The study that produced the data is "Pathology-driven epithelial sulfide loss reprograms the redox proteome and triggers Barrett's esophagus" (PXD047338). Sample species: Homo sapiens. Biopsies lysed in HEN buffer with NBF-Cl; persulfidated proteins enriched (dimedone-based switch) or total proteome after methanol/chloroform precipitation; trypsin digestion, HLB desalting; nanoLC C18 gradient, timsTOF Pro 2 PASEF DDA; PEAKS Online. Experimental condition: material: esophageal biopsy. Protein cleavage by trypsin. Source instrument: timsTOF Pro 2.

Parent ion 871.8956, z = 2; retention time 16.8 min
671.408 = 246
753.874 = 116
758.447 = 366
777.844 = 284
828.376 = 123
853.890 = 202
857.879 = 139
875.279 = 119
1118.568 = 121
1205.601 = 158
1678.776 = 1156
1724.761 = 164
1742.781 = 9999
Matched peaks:
671.408: y6
758.447: y7 +S
1118.568: y11
1205.601: y12 +S
777.844: y15 2+ +SM[+15.9949]D
828.376: y16 2+ +T
Sequence: STSM[+15.9949]DSGSSESPASLKR
Certainty: very likely, 90%
Error: -1.3 ppm
Intensity explained: 10%
Protein: Intersectin-1 (ITSN1, Q15811)
Location: 976-992
Taxon: Homo sapiens
Neutral mass: 1741.777 Da